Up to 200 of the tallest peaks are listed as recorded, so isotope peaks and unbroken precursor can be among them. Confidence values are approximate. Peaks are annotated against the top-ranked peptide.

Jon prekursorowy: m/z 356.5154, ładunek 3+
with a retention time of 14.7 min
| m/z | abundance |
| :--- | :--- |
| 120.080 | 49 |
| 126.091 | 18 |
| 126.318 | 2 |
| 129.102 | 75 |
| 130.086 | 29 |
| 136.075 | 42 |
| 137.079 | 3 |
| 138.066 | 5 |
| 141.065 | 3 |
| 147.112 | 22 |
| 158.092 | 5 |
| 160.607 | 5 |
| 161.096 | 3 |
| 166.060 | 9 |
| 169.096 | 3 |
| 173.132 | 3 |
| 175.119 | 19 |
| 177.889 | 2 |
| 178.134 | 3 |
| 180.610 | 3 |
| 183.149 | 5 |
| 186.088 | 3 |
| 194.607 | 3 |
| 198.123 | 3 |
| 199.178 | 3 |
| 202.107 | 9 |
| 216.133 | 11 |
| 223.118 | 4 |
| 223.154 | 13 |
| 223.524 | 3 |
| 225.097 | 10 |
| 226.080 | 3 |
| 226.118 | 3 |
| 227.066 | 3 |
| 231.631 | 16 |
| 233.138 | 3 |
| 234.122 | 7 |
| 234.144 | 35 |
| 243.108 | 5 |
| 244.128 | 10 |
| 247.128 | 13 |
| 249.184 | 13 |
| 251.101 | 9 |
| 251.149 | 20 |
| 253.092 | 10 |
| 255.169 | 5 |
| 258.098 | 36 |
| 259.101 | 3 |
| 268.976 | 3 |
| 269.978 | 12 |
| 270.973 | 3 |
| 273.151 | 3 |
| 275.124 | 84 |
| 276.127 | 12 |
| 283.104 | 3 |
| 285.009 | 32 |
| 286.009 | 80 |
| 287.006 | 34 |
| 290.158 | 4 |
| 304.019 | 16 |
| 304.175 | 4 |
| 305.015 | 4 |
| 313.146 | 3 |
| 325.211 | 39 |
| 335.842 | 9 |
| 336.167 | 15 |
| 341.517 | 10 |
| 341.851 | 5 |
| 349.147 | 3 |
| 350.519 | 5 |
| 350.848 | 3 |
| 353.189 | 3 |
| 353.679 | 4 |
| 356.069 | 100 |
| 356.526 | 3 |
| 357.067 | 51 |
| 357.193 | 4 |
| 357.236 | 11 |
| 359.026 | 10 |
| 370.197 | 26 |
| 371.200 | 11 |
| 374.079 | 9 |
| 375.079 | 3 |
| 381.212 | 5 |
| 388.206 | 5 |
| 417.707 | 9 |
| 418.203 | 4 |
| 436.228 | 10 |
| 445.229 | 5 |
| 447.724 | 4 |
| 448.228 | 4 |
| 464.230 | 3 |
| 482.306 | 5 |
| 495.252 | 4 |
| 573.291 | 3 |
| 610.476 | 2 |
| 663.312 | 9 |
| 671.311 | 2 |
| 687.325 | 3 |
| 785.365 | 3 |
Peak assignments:
147.112	y1
234.144	y2
381.212	y3
495.252	y4
275.124	b2
138.066	b2^2
388.206	b3
194.607	b3^2
445.229	b4
223.118	b4^2
573.291	b5
687.325	b6
417.707	b7^2
129.102	y1-18
130.086	y1-17
216.133	y2-18
663.312	y6-17
370.197	b3-18
247.128	a2
349.147	int(NFS)
436.228	int(HLGQ)
120.080	immonium F
276.127	b2 iso1
371.200	b3-18 iso1
Plausible peptides:
1. HHLGQNFSK - 0.99
Modified residues: none
Chemical formula: C47H70N16O13
Intensity explained: 34%
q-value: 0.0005
Protein: Bifunctional glutamate/proline--tRNA ligase (Eprs1, Q8CGC7)
Species: Mus musculus
Peptide ends: one end was not made by the enzyme

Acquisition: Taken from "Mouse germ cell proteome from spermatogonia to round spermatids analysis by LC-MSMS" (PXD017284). The sample is from Mus musculus. The protein sample was treated with trypsin for digestion. Data were collected with HCD fragmentation on Q Exactive HF.